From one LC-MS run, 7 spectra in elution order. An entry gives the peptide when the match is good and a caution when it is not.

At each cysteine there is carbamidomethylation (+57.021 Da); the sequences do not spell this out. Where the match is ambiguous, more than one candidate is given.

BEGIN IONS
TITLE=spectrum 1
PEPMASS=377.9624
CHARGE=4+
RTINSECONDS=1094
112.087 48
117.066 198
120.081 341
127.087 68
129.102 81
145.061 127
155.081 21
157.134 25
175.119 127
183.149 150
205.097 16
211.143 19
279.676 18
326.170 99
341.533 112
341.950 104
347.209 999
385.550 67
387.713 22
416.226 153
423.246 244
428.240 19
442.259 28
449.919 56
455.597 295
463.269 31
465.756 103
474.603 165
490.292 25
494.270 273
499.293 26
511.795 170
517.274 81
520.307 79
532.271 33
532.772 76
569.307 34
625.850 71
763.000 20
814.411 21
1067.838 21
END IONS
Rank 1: SGPIDPLRRPGSTR - good
Chemical formula: C63H109N23O20; Organism: Caulobacter vibrioides
Explained peaks: 347.209 (y9 3+), 455.597 (y12 3+), 423.246 (y11 3+), 117.066 (a2), 511.795 (y9-NH3 2+), 474.603 (y13 3+), 183.149 (int PI-CO), 145.061 (b2), 175.119 (y1), 341.950 (y12 4+), 326.170 (int PID), 517.274 (y5), 520.307 (y9 2+), 625.850 (y11-NH3 2+), 127.087 (int GP-CO), 385.550 (y10 3+), 112.087 (imm R-NH3), 569.307 (y10-NH3 2+), 463.269 (y8-NH3 2+), 155.081 (int GP), 211.143 (int PI)

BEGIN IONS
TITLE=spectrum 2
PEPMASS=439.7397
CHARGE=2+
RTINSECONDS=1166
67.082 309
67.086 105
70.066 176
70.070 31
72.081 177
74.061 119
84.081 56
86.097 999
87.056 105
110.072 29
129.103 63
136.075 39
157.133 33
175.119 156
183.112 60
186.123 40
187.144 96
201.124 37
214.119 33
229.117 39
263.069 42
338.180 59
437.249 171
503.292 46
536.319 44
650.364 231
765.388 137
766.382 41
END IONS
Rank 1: IDQTFVR - tentative
Explained peaks: 86.097 (imm L/I), 650.364 (y5), 72.081 (imm V), 175.119 (y1), 765.388 (y6), 74.061 (imm T), 229.117 (b2), 201.124 (a2)

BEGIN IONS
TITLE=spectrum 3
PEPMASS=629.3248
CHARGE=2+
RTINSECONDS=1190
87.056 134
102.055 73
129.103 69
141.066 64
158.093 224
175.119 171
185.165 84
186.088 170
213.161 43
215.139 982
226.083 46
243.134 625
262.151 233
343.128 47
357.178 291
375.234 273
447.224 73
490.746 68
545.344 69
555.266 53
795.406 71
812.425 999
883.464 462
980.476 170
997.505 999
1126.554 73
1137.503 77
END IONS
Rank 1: no reliable match

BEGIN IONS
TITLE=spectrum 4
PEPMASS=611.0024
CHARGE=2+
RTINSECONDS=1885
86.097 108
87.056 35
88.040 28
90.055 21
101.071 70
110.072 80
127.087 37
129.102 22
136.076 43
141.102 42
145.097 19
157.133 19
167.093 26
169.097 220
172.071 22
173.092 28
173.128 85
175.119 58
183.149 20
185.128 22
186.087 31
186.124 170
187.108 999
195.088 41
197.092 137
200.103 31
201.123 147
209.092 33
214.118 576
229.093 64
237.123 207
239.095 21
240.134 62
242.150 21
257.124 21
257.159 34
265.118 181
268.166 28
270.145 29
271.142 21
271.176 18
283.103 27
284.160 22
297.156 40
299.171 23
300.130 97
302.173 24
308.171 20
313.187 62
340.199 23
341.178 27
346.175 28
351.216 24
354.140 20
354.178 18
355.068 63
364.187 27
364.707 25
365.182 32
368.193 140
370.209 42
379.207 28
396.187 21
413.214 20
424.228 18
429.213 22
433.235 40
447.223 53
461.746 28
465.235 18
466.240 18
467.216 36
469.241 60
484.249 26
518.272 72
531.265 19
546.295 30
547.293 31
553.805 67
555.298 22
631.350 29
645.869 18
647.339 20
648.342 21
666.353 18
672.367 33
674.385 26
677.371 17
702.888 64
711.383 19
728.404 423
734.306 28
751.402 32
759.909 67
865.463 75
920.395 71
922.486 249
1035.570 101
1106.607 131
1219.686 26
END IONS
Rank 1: none found
Part of the spectrum fits: VNVNGGAIAIGHPIGASGAR [z=3] - 175.119 (y1), 214.118 (b2), 313.187 (b3), 484.249 (b5), 631.350 (y7), 728.404 (y8), 865.463 (y9), 922.486 (y10), 1035.570 (y11), 1106.607 (y12), 1219.686 (y13)

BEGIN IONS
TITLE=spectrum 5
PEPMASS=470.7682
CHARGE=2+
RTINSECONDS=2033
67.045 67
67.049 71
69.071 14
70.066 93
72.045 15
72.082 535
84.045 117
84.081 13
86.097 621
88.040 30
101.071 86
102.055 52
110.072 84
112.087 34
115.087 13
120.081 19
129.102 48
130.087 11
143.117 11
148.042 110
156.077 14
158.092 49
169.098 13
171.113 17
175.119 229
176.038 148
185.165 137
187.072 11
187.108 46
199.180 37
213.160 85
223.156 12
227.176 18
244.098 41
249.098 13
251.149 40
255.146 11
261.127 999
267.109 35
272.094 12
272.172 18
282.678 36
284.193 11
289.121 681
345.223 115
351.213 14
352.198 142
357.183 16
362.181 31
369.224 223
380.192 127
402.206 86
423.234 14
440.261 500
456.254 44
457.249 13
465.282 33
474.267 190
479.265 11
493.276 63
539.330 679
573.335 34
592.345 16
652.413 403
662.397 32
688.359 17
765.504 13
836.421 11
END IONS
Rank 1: unknown
Part of the spectrum fits: IEHLVQDVEGLR [z=3] - 175.119 (y1), 345.223 (y3), 380.192 (b3), 474.267 (y4), 493.276 (b4), 573.335 (y5), 592.345 (b5), 688.359 (y6)

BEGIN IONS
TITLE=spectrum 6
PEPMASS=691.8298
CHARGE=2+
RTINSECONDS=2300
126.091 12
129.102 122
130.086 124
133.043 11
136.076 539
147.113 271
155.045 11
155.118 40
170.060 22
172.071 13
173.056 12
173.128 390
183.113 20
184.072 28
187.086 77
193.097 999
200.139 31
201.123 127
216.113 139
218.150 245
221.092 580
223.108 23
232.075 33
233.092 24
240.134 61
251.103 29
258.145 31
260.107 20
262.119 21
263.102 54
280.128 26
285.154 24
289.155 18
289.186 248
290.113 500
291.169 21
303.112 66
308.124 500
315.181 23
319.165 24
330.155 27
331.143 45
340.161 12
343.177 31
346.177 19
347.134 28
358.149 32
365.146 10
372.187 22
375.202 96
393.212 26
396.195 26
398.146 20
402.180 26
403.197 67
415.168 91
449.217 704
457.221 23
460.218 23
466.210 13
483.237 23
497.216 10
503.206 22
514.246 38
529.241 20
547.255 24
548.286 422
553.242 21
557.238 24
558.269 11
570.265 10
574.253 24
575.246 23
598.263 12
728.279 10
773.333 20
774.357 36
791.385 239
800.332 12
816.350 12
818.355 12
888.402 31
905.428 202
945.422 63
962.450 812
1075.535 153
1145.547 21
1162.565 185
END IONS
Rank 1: no reliable match

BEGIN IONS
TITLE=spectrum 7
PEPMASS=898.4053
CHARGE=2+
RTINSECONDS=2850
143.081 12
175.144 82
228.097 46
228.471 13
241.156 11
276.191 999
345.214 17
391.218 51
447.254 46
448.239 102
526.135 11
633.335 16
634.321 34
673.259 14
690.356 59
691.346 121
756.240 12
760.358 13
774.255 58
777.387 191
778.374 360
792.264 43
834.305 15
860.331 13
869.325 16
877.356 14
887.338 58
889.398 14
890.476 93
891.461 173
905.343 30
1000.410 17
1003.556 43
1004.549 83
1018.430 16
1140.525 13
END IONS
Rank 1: RCEDCRDLATCALR - tentative
Explained peaks: 691.346 (y6), 889.398 (p-H2O 2+), 877.356 (b6), 860.331 (b6-NH3)

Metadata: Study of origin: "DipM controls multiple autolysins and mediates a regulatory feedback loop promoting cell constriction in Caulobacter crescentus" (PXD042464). Sample origin: Caulobacter vibrioides. Sample details: strain: NA1000 derivative; material: cells; extract: anti-FLAG co-immunoprecipitation after formaldehyde crosslinking. Proteolysis: trypsin. Instrument used: Q Exactive Plus. Fragmentation used: HCD.